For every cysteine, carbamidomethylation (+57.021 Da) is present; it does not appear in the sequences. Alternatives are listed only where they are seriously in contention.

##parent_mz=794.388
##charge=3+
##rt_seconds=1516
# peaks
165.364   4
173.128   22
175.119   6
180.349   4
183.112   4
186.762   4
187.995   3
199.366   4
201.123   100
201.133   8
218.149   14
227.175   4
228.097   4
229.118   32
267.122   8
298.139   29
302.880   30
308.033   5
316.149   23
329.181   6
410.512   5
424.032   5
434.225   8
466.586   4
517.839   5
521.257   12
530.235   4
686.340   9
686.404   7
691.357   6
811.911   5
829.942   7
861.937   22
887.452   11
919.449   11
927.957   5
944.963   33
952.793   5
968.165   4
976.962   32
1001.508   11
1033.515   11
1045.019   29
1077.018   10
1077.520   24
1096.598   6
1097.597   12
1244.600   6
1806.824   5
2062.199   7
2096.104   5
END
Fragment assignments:
y2 +AK: 218.149
y4 +SE: 434.225
y5 +S: 521.257
y7 +GI: 691.357
y16++: 861.937
y17++ +D: 919.449
y18++ +D: 976.962
y19++ +I: 1033.515
y20++ +S: 1077.018
b2 +DL: 229.118
b3 +S: 316.149
b11: 1244.600
y3-H2O: 329.181
y16-CH4SO++: 829.942
y17-CH4SO++: 887.452
y18-CH4SO++: 944.963
y19-CH4SO++: 1001.508
y20-CH4SO++: 1045.019
b3-H2O: 298.139
a2: 201.123
y20++ iso1: 1077.520
Sequence: DLSIDDTSQIRVEAM(+15.99)GISSEAK, 0.90
Modifications: oxidation on M15
Monoisotopic mass: 2380.1428 Da
Share of listed intensity explained: 69%
Bonds covered: 10 of 21
Protein: Titin (Ttn, A2ASS6)
Residues: 13778-13799
Measured neutral mass: 2380.142 Da

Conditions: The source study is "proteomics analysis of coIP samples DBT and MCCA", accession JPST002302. The sample was sourced from Mus musculus. Experimental condition: genotype: wild type; treatment: IgG control pull-down. Digestion of the proteins employed trypsin. Recorded with HCD fragmentation (instrument: Q Exactive).